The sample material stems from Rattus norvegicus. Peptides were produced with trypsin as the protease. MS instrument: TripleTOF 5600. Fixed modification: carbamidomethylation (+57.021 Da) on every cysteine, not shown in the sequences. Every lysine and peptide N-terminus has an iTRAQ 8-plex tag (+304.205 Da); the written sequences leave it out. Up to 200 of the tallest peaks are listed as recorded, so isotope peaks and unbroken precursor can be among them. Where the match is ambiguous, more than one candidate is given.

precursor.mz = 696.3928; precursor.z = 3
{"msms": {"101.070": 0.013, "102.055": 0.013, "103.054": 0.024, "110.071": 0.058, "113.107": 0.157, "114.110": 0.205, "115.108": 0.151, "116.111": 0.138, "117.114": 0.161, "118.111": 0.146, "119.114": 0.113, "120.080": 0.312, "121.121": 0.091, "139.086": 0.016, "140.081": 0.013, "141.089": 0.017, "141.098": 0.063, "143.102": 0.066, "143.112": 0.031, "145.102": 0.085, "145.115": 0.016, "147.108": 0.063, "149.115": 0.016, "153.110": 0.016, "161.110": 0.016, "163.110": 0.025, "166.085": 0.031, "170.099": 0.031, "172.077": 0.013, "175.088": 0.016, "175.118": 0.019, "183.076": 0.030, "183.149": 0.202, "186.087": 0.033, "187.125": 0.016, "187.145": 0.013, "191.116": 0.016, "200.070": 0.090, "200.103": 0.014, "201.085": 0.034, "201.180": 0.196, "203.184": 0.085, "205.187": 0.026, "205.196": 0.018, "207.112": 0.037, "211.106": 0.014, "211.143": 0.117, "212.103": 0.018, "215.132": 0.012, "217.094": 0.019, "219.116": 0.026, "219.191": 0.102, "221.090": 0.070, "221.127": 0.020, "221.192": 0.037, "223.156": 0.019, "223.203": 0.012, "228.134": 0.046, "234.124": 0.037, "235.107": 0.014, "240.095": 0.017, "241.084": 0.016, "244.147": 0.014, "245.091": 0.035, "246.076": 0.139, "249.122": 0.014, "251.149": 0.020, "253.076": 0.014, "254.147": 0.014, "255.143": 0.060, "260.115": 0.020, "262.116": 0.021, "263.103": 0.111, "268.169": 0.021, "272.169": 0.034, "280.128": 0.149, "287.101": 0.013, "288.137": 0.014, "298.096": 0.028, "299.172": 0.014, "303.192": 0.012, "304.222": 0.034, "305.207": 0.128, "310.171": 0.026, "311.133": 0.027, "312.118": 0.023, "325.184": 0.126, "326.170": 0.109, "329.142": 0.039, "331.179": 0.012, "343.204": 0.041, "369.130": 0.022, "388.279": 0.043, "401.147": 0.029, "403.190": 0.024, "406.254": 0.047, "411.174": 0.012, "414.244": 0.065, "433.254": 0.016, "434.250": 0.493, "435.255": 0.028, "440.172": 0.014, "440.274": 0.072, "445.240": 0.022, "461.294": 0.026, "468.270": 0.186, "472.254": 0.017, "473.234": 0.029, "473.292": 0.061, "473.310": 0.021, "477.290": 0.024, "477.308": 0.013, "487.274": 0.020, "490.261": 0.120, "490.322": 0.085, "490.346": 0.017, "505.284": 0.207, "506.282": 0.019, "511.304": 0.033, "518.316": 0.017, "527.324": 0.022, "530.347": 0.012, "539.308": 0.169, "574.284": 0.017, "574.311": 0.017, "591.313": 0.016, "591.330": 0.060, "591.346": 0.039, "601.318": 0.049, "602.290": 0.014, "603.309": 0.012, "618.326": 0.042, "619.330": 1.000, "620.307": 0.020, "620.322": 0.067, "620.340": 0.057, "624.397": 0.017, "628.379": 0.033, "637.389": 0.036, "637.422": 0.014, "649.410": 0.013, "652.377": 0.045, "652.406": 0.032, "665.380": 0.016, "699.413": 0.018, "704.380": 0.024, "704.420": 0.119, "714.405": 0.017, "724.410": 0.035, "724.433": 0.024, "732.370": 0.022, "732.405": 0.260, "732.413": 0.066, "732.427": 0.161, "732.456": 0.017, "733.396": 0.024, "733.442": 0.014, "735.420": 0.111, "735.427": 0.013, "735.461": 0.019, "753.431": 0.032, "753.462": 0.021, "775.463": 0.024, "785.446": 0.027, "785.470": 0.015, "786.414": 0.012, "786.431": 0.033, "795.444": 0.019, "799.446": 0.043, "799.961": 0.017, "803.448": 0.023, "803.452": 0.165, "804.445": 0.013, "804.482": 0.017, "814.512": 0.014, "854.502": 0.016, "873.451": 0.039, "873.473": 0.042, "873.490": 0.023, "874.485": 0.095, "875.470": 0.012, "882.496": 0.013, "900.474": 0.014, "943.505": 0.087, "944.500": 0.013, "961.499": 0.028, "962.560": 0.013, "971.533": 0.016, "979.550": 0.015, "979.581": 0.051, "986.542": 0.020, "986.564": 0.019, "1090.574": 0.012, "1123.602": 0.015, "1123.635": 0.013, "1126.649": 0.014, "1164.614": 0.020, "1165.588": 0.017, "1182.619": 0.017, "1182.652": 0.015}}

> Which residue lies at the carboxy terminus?
Phenylalanine, i.e. F.

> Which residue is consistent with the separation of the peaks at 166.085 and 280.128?
Here the gap is 114.043, a match for asparagine (N) with its residue mass of 114.043.

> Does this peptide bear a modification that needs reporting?
No modifications to list.

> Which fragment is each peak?
imm E at 102.06, tag reporter at 113.11, tag reporter at 114.11, tag reporter at 115.11, tag reporter at 116.11, tag reporter at 117.11, tag reporter at 118.11, tag reporter at 119.11, tag reporter at 121.12, y(1) at 166.09, y(2)-H2O at 262.12, y(2)-NH3 at 263.10, y(2) at 280.13, internal PIN at 325.18, a(1) at 406.25, b(1) at 434.25, b(1) M+1 at 435.26, y(4)-H2O at 472.25, y(4)-NH3 at 473.23, a(2) at 477.29, b(2)-H2O at 487.27, y(4) at 490.26, b(2) at 505.28, a(3) at 591.33, b(3)-H2O at 601.32, b(3) at 619.33, internal FGK at 637.39, a(4) at 704.42, b(4)-H2O at 714.41, b(4) at 732.41, b(5)-H2O at 785.45, b(5)-NH3 at 786.43, b(10)++ at 799.45, b(5) at 803.45, b(6) at 874.49, b(7)-H2O at 943.51, b(7)-H2O M+1 at 944.50, y(6)-NH3 at 962.56, y(6) at 979.58, b(8)-H2O at 1090.57, y(7) at 1126.65

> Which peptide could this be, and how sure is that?
EANLAASFGKPINF
Confidence: high, 99%

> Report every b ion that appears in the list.
b1, b2, b3, b4, b5, b6 and b10.

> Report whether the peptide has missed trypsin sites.
Zero missed sites.

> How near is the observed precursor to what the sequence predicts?
The expected m/z is 696.3964, making the error -5.1 ppm.

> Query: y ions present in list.
y1, y2, y4, y6 and y7.